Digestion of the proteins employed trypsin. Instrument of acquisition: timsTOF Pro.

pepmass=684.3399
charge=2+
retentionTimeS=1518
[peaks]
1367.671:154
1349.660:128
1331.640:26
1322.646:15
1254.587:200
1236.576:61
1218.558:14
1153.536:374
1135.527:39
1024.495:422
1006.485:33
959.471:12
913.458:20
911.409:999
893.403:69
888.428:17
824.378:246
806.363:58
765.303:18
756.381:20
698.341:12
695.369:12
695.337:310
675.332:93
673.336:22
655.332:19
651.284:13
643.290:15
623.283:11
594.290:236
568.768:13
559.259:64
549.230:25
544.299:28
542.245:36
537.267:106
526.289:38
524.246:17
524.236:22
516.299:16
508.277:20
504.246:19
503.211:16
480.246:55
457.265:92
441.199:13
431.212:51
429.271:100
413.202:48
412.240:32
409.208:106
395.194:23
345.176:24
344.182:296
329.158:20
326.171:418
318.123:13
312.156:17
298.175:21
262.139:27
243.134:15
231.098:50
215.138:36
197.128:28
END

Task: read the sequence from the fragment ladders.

Precursor at m/z 684.3399 and 2+, hence neutral mass 1366.665 Da.

Starting from water plus a proton (19.018), the y series reads from the C-terminus:
y2 262.139: +243.121 = a gap that fits D + K, or R + S (order open)
y3 409.208: +147.069 = F
y4 480.246: +71.038 = A
y5 537.267: +57.021 = G
y6 594.290: +57.023 = G
y7 695.337: +101.047 = T
y8 824.378: +129.041 = E
y9 911.409: +87.031 = S
y10 1024.495: +113.086 = L/I
y11 1153.536: +129.041 = E
y12 1254.587: +101.051 = T
Last y -> MH+ (whole peptide): 113.09 = L/I

b-ion series, N-terminus onward, starting at 1.007 (a proton):
b2 215.138: +214.131 = a gap that fits L/I + T (order open)
b3 344.182: +129.044 = E
b4 457.265: +113.083 = L/I
b5 544.299: +87.034 = S
b6 673.336: +129.037 = E
b? 888.428: +215.092 = a gap that fits N + T, or Q + S (order open)
b? 959.471: +71.043 = A
Delta (MH+ - H2O - last b): 390.19 = an unread stretch

Reading, N- to C-terminus: LTELSETGGAF<243.121> (unresolved stretches are given as masses). Any L could be I.

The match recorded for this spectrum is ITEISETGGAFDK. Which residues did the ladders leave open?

243.121: DK, 243.122 by calculation
Peptide mass: 1366.662 Da (calculated).

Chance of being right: 99%
Matched peaks: [(197.128, "b2-18"), (215.138, "b2"), (231.098, "int TE"), (243.134, "int EI"), (262.139, "y2"), (326.171, "b3-18"), (344.182, "b3"), (409.208, "y3"), (429.271, "a4"), (431.212, "int TEIS"), (457.265, "b4"), (480.246, "y4"), (516.299, "a5"), (526.289, "b5-18"), (537.267, "y5"), (544.299, "b5"), (594.290, "y6"), (655.332, "b6-18"), (673.336, "b6"), (675.332, "prec-18^2+"), (695.337, "y7"), (756.381, "b7-18"), (806.363, "y8-18"), (824.378, "y8"), (888.428, "b9"), (893.403, "y9-18"), (911.409, "y9"), (959.471, "b10"), (1006.485, "y10-18"), (1024.495, "y10"), (1135.527, "y11-18"), (1153.536, "y11"), (1236.576, "y12-18"), (1254.587, "y12"), (1367.671, "prec")]